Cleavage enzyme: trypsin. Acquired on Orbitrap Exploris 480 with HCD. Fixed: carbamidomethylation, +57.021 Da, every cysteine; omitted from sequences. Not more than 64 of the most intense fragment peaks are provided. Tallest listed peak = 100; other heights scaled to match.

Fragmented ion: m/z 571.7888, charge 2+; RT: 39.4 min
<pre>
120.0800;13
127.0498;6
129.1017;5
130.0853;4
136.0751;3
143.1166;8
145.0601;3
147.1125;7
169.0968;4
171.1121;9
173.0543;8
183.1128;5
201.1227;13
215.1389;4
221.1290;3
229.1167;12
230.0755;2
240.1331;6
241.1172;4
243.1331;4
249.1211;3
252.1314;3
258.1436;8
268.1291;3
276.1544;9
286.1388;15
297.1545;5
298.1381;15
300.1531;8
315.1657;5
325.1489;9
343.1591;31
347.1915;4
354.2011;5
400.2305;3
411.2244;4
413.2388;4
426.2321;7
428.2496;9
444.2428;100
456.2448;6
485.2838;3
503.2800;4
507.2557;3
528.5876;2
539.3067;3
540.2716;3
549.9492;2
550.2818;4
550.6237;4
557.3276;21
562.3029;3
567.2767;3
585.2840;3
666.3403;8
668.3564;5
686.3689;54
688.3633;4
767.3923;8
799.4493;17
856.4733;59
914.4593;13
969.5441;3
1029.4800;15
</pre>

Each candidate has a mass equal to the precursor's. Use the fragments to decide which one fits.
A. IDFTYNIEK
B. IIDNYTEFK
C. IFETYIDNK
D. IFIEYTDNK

A, namely IDFTYNIEK.

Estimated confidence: confident
Labelled peaks:
147.1125	y_1
276.1544	y_2
503.2800	y_4
666.3403	y_5
767.3923	y_6
914.4593	y_7
1029.4800	y_8
229.1167	b_2
129.1017	y_1-H2O
130.0853	y_1-NH3
258.1436	y_2-H2O
201.1227	a_2
120.0800	imm(F)
136.0751	imm(Y)